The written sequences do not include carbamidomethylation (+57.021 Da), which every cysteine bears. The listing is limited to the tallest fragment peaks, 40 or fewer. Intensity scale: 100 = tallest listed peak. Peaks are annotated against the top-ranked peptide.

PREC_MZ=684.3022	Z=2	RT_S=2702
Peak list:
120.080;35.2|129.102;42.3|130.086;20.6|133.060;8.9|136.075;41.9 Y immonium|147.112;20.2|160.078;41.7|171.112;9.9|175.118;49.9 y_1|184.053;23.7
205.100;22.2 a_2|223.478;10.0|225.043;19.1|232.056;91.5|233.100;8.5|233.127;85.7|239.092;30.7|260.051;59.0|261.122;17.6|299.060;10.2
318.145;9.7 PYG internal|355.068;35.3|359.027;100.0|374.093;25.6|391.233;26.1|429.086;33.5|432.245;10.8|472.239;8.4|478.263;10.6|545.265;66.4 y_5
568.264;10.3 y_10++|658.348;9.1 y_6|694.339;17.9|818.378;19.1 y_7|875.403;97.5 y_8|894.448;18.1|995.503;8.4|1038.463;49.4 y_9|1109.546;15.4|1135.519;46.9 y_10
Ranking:
#1 MTPYGCLPTGDR, 0.99
Error: -8.1 ppm; Matched intensity: 33%; Backbone bonds with an ion: 7 of 11; Neutral mass: 1366.590 Da

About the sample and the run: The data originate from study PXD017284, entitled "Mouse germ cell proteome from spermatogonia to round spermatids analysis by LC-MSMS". Derived from Mus musculus. Recorded for this sample: material: male germ cells; fraction: fraction 2. Proteolytic enzyme: trypsin. The spectra come from Q Exactive HF, and fragmentation was by HCD.